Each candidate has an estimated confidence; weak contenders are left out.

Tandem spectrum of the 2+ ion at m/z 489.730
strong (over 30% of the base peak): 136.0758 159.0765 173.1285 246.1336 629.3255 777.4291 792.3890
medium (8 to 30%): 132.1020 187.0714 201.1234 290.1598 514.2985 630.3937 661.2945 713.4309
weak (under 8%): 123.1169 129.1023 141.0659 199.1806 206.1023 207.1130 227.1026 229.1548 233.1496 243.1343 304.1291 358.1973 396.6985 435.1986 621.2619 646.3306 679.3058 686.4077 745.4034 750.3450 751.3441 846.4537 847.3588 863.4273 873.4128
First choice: DAYDRPEL
Match probability: 0.99
Modified residues: none
Chemical formula: C42H63N11O16
Monoisotopic mass: 977.4454 Da
Explained intensity: 52%
Bonds covered: 6 of 7
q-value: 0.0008
Organism: Homo sapiens
Precursor neutral mass: 977.445 Da
Peak identities: y1 at 132.1020; immonium Y at 136.0758; a2 at 159.0765; b2 at 187.0714; int. PE at 227.1026; y2-H2O at 243.1343; y3 at 358.1973; y6^2 at 396.6985; int. YDR at 435.1986; y4 at 514.2985; b5 at 621.2619; y5 at 629.3255; y6 at 792.3890; b7 at 847.3588; y7 at 863.4273

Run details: The origin of the sample is Homo sapiens. The peptides were not produced by a protease digestion step. Mass spectrometer Orbitrap Fusion Lumos, fragmentation HCD.